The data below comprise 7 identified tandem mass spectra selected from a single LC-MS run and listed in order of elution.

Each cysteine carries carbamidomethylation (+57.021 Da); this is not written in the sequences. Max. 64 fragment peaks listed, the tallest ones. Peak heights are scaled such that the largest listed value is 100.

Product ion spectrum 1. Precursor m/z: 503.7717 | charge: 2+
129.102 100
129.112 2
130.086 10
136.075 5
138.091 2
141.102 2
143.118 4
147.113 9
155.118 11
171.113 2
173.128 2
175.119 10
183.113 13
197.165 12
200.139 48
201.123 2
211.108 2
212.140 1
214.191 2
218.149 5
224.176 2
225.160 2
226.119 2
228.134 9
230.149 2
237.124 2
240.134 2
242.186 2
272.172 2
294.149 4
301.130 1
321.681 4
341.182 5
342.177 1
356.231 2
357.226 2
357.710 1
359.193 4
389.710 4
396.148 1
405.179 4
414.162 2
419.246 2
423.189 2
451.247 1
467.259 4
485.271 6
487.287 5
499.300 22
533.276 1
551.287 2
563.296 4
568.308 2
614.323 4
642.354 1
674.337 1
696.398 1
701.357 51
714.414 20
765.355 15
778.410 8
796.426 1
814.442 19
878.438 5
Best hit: KISDGM[Oxidation]AIR
How sure: 0.90
Bonds covered: 4 of 8
Fragment ions:
129.102 100 ?
129.112 2 immonium R
130.086 10 ?
136.075 5 ?
138.091 2 ?
141.102 2 ?
143.118 4 ?
147.113 9 ?
155.118 11 ?
171.113 2 ?
173.128 2 ?
175.119 10 y1
183.113 13 ?
197.165 12 ?
200.139 48 ?
201.123 2 ?
211.108 2 ?
212.140 1 ?
214.191 2 a2
218.149 5 ?
224.176 2 b2-H2O
225.160 2 b2-NH3
226.119 2 ?
228.134 9 ?
230.149 2 ?
237.124 2 ?
240.134 2 ?
242.186 2 b2
272.172 2 ?
294.149 4 ?
301.130 1 ?
321.681 4 ?
341.182 5 ?
342.177 1 ?
356.231 2 ?
357.226 2 ?
357.710 1 ?
359.193 4 ?
389.710 4 ?
396.148 1 ?
405.179 4 ?
414.162 2 ?
419.246 2 ?
423.189 2 ?
451.247 1 ?
467.259 4 ?
485.271 6 ?
487.287 5 ?
499.300 22 y5-CH4SO
533.276 1 ?
551.287 2 ?
563.296 4 y5
568.308 2 ?
614.323 4 y6-CH4SO
642.354 1 ?
674.337 1 ?
696.398 1 ?
701.357 51 y7-CH4SO
714.414 20 ?
765.355 15 y7
778.410 8 ?
796.426 1 ?
814.442 19 y8-CH4SO
878.438 5 y8

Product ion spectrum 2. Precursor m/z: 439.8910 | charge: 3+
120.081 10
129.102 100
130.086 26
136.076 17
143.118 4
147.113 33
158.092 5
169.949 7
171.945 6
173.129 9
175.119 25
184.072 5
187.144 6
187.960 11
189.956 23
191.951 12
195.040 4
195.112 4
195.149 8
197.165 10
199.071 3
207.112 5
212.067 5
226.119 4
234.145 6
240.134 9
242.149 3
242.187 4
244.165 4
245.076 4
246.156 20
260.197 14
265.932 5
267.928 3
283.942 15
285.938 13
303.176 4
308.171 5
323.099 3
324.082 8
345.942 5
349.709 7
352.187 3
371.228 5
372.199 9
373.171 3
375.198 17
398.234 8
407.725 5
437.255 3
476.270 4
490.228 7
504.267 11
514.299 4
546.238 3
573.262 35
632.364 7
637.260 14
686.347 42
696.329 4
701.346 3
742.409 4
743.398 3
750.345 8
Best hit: NNESLQKDEIK
How sure: 0.90
Bonds covered: 5 of 10
Fragment ions:
120.081 10 ?
129.102 100 y1-H2O
130.086 26 y1-NH3
136.076 17 ?
143.118 4 ?
147.113 33 y1
158.092 5 ?
169.949 7 ?
171.945 6 ?
173.129 9 ?
175.119 25 ?
184.072 5 ?
187.144 6 ?
187.960 11 ?
189.956 23 ?
191.951 12 ?
195.040 4 ?
195.112 4 ?
195.149 8 ?
197.165 10 ?
199.071 3 ?
207.112 5 ?
212.067 5 b2-NH3
226.119 4 ?
234.145 6 ?
240.134 9 ?
242.149 3 ?
242.187 4 ?
244.165 4 ?
245.076 4 ?
246.156 20 ?
260.197 14 y2
265.932 5 ?
267.928 3 ?
283.942 15 ?
285.938 13 ?
303.176 4 ?
308.171 5 y5-NH3++
323.099 3 ?
324.082 8 ?
345.942 5 ?
349.709 7 ?
352.187 3 ?
371.228 5 y3-H2O
372.199 9 y6-NH3++
373.171 3 ?
375.198 17 ?
398.234 8 ?
407.725 5 ?
437.255 3 y7++
476.270 4 ?
490.228 7 ?
504.267 11 y4
514.299 4 ?
546.238 3 ?
573.262 35 ?
632.364 7 y5
637.260 14 ?
686.347 42 ?
696.329 4 ?
701.346 3 ?
742.409 4 y6-H2O
743.398 3 y6-NH3
750.345 8 ?
Likely co-fragmented peptide: KLM[Oxidation]DEAR (2+), giving y1 at 175.12 | b2 at 242.19 | y2 at 246.16 | y3 at 375.20 | y4 at 490.23 | y5 at 637.26 | y6 at 750.35

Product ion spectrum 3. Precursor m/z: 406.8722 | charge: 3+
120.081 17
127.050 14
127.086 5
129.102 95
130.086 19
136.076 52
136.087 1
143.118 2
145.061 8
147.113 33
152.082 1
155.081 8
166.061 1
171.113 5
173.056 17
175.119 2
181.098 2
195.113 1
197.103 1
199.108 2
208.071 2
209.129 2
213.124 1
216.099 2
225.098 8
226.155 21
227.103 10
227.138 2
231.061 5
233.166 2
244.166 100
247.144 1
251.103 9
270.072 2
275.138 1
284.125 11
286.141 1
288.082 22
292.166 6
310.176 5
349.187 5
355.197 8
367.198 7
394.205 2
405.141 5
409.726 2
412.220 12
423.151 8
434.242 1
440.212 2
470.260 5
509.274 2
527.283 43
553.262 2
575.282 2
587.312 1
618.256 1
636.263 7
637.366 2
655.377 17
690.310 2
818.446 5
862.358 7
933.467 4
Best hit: IGDDYKGPEPK
How sure: 0.99
Bonds covered: 9 of 10
Fragment ions:
120.081 17 ?
127.050 14 ?
127.086 5 GP-CO internal
129.102 95 y1-H2O
130.086 19 y1-NH3
136.076 52 immonium Y
136.087 1 ?
143.118 2 a2
145.061 8 GD-CO internal
147.113 33 y1
152.082 1 ?
155.081 8 GP internal
166.061 1 ?
171.113 5 b2
173.056 17 GD internal
175.119 2 ?
181.098 2 ?
195.113 1 ?
197.103 1 ?
199.108 2 PE-CO internal
208.071 2 ?
209.129 2 ?
213.124 1 ?
216.099 2 ?
225.098 8 ?
226.155 21 y2-H2O
227.103 10 PE internal
227.138 2 y2-NH3
231.061 5 DD internal
233.166 2 ?
244.166 100 y2
247.144 1 ?
251.103 9 ?
270.072 2 ?
275.138 1 ?
284.125 11 GPE internal
286.141 1 b3
288.082 22 GDD internal
292.166 6 YK internal
310.176 5 ?
349.187 5 YKG internal
355.197 8 y3-H2O
367.198 7 ?
394.205 2 ?
405.141 5 ?
409.726 2 y7++
412.220 12 KGPE internal
423.151 8 ?
434.242 1 ?
440.212 2 ?
470.260 5 y4
509.274 2 y5-H2O
527.283 43 y5
553.262 2 y10++
575.282 2 ?
587.312 1 ?
618.256 1 ?
636.263 7 ?
637.366 2 y6-H2O
655.377 17 y6
690.310 2 ?
818.446 5 y7
862.358 7 ?
933.467 4 y8

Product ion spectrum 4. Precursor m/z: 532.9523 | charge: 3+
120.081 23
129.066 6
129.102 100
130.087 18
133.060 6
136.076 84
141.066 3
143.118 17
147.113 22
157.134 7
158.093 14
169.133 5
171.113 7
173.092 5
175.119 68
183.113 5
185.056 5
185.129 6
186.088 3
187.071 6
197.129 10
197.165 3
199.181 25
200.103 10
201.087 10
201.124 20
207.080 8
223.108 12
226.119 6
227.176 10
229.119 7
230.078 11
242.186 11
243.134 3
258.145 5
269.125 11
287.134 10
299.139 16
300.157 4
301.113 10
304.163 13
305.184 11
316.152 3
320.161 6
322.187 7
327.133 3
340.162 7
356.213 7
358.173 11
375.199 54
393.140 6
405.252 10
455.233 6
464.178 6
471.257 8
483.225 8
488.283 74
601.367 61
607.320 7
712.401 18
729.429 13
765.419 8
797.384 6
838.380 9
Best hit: LKYYDNAQLLAER
How sure: 0.98
Bonds covered: 9 of 12
Fragment ions:
120.081 23 ?
129.066 6 ?
129.102 100 ?
130.087 18 ?
133.060 6 ?
136.076 84 immonium Y
141.066 3 ?
143.118 17 ?
147.113 22 ?
157.134 7 LA-CO internal
158.093 14 y1-NH3
169.133 5 ?
171.113 7 ?
173.092 5 AE-CO internal
175.119 68 y1
183.113 5 ?
185.056 5 ?
185.129 6 LA internal
186.088 3 NA internal
187.071 6 ?
197.129 10 ?
197.165 3 ?
199.181 25 LL-CO internal
200.103 10 AQ internal
201.087 10 AE internal
201.124 20 ?
207.080 8 ?
223.108 12 ?
226.119 6 ?
227.176 10 LL internal
229.119 7 ?
230.078 11 DN internal
242.186 11 b2
243.134 3 ?
258.145 5 ?
269.125 11 ?
287.134 10 y2-NH3
299.139 16 YY-CO internal
300.157 4 ?
301.113 10 DNA internal
304.163 13 y2
305.184 11 ?
316.152 3 ?
320.161 6 ?
322.187 7 ?
327.133 3 YY internal
340.162 7 ?
356.213 7 y6-H2O++
358.173 11 y3-NH3
375.199 54 y3
393.140 6 YDN internal
405.252 10 b3
455.233 6 KYY internal
464.178 6 YDNA internal
471.257 8 y4-NH3
483.225 8 ?
488.283 74 y4
601.367 61 y5
607.320 7 ?
712.401 18 y6-NH3
729.429 13 y6
765.419 8 ?
797.384 6 b6
838.380 9 ?

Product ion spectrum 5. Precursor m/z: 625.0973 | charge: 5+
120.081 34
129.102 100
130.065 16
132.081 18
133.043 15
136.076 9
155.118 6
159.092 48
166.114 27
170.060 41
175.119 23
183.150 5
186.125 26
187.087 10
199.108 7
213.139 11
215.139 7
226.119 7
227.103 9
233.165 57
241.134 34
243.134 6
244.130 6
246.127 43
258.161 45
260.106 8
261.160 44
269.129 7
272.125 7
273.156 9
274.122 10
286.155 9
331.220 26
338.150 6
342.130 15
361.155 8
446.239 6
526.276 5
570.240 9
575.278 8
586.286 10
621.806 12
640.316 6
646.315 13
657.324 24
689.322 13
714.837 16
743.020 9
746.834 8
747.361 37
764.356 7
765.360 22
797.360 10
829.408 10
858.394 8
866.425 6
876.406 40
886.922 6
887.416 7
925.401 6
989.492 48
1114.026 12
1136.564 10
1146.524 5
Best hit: WVCLSGKPEDLDKTDAAAM[Oxidation]SCINPDRR
How sure: 0.90
Bonds covered: 7 of 26
Fragment ions:
120.081 34 ?
129.102 100 ?
130.065 16 ?
132.081 18 ?
133.043 15 immonium C(cam)
136.076 9 ?
155.118 6 ?
159.092 48 immonium W
166.114 27 y2++
170.060 41 ?
175.119 23 y1
183.150 5 ?
186.125 26 ?
187.087 10 ?
199.108 7 ?
213.139 11 ?
215.139 7 ?
226.119 7 ?
227.103 9 ?
233.165 57 ?
241.134 34 ?
243.134 6 ?
244.130 6 ?
246.127 43 ?
258.161 45 a2
260.106 8 ?
261.160 44 ?
269.129 7 ?
272.125 7 ?
273.156 9 SGK internal
274.122 10 ?
286.155 9 b2
331.220 26 y2
338.150 6 ?
342.130 15 PED internal
361.155 8 CLS internal
446.239 6 ?
526.276 5 y4-NH3
570.240 9 PEDLD internal
575.278 8 ?
586.286 10 ?
621.806 12 ?
640.316 6 y5-NH3
646.315 13 ?
657.324 24 y12-CH4SO++
689.322 13 y12++
714.837 16 y13-CH4SO++
743.020 9 ?
746.834 8 y13++
747.361 37 ?
764.356 7 y20+++
765.360 22 y14-CH4SO++
797.360 10 y14++
829.408 10 ?
858.394 8 ?
866.425 6 ?
876.406 40 ?
886.922 6 ?
887.416 7 ?
925.401 6 ?
989.492 48 ?
1114.026 12 ?
1136.564 10 ?
1146.524 5 y9-H2O

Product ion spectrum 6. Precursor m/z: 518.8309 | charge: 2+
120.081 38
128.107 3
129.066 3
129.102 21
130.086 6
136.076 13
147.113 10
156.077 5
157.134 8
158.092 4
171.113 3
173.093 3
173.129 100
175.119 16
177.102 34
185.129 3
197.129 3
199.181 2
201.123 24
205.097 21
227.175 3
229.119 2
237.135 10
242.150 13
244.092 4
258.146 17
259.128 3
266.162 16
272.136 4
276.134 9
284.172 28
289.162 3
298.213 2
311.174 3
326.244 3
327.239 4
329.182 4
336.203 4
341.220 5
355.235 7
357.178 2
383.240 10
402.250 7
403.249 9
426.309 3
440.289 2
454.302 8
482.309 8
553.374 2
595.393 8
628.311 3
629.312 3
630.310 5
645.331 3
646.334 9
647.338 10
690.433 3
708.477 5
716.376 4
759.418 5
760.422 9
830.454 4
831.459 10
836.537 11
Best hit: SLGALIVVHK
How sure: 0.99
Bonds covered: 8 of 9
Fragment ions:
120.081 38 ?
128.107 3 ?
129.066 3 ?
129.102 21 y1-H2O
130.086 6 y1-NH3
136.076 13 ?
147.113 10 y1
156.077 5 ?
157.134 8 ?
158.092 4 ?
171.113 3 ?
173.093 3 ?
173.129 100 a2
175.119 16 ?
177.102 34 ?
185.129 3 ?
197.129 3 ?
199.181 2 ?
201.123 24 b2
205.097 21 ?
227.175 3 ?
229.119 2 ?
237.135 10 ?
242.150 13 LGA internal
244.092 4 ?
258.146 17 b3
259.128 3 ?
266.162 16 y2-H2O
272.136 4 ?
276.134 9 ?
284.172 28 y2
289.162 3 ?
298.213 2 ALI internal
311.174 3 b4-H2O
326.244 3 LIV internal
327.239 4 ?
329.182 4 b4
336.203 4 VVH internal
341.220 5 ?
355.235 7 LGAL internal
357.178 2 ?
383.240 10 y3
402.250 7 ?
403.249 9 ?
426.309 3 ?
440.289 2 ?
454.302 8 ?
482.309 8 y4
553.374 2 ?
595.393 8 y5
628.311 3 ?
629.312 3 ?
630.310 5 ?
645.331 3 ?
646.334 9 ?
647.338 10 ?
690.433 3 ?
708.477 5 y6
716.376 4 ?
759.418 5 ?
760.422 9 ?
830.454 4 ?
831.459 10 ?
836.537 11 y8

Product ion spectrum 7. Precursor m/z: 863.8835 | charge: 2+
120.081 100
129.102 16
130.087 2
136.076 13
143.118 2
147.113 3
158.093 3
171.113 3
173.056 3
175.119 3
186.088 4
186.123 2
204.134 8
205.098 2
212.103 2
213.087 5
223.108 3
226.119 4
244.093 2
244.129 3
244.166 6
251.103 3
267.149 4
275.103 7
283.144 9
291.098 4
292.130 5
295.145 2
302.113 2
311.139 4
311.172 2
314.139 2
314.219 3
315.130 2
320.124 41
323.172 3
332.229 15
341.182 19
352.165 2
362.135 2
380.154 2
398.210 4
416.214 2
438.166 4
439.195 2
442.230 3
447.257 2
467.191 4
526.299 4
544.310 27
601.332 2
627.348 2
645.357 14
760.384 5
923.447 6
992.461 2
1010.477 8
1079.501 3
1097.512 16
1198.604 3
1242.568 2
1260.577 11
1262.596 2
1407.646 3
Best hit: DGFFYSSYDTPDKGK
How sure: 0.99
Bonds covered: 13 of 14
Fragment ions:
120.081 100 immonium F
129.102 16 y1-H2O
130.087 2 y1-NH3
136.076 13 immonium Y
143.118 2 ?
147.113 3 y1
158.093 3 ?
171.113 3 ?
173.056 3 b2
175.119 3 ?
186.088 4 ?
186.123 2 y2-H2O
204.134 8 y2
205.098 2 GF internal
212.103 2 ?
213.087 5 PD internal
223.108 3 YS-CO internal
226.119 4 ?
244.093 2 ?
244.129 3 DK internal
244.166 6 ?
251.103 3 YS internal
267.149 4 FF-CO internal
275.103 7 ?
283.144 9 FY-CO internal
291.098 4 ?
292.130 5 a3
295.145 2 FF internal
302.113 2 b3-H2O
311.139 4 FY internal
311.172 2 ?
314.139 2 ?
314.219 3 y3-H2O
315.130 2 ?
320.124 41 b3
323.172 3 ?
332.229 15 y3
341.182 19 PDK internal
352.165 2 GFF internal
362.135 2 ?
380.154 2 ?
398.210 4 ?
416.214 2 ?
438.166 4 ?
439.195 2 a4
442.230 3 TPDK internal
447.257 2 y4
467.191 4 b4
526.299 4 y5-H2O
544.310 27 y5
601.332 2 ?
627.348 2 y6-H2O
645.357 14 y6
760.384 5 y7
923.447 6 y8
992.461 2 y9-H2O
1010.477 8 y9
1079.501 3 y10-H2O
1097.512 16 y10
1198.604 3 ?
1242.568 2 y11-H2O
1260.577 11 y11
1262.596 2 ?
1407.646 3 y12

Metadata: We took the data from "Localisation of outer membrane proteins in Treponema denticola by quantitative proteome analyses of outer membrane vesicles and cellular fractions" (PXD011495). Organism: Treponema denticola ATCC 35405. Sample details: strain: ATCC 35405. Proteins were cut into peptides with trypsin. Spectra were acquired by HCD fragmentation; the instrument was Q Exactive.